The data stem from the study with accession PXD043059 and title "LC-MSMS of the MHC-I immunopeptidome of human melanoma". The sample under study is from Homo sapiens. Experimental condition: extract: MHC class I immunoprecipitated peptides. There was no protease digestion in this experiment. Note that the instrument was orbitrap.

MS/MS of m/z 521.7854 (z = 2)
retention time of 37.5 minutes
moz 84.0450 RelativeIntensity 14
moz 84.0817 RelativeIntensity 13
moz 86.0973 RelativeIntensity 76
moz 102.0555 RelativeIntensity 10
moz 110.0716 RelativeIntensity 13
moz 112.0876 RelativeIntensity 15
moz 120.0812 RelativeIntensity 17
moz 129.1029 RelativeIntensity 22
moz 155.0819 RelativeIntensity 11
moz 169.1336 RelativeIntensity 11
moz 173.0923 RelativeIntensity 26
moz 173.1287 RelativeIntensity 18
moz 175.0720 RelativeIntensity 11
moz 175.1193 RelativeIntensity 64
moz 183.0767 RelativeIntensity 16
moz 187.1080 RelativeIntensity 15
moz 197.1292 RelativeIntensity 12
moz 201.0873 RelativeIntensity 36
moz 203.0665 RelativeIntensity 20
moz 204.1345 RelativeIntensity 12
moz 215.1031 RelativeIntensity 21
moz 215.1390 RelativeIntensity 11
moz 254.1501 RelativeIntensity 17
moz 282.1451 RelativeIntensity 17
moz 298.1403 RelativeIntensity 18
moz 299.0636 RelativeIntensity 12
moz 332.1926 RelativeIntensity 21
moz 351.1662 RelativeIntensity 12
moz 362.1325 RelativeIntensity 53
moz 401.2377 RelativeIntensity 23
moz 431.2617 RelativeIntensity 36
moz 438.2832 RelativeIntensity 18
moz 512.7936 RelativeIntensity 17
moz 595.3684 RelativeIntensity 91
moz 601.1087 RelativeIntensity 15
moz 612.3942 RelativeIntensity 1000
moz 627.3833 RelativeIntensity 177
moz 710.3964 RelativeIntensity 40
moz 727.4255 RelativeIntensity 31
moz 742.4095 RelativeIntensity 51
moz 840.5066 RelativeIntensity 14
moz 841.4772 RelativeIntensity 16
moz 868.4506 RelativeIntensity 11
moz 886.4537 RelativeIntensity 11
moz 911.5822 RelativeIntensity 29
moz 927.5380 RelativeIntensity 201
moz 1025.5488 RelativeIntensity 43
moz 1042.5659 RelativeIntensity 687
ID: DSLDPALRR
Probability: 0.60
Also possible: DSIDPALRR (0.35)
The I/L forms fit the peaks equally well.
Fragment matches, assuming the first:
86.0973 imm(L/I)
112.0876 imm(R-NH3)
175.0720 a2
175.1193 y1
203.0665 b2
298.1403 b3-H2O
438.2832 PALR internal
595.3684 y5-NH3
612.3942 y5
710.3964 y6-NH3
727.4255 y6
840.5066 y7
868.4506 b8
927.5380 y8
1042.5659 p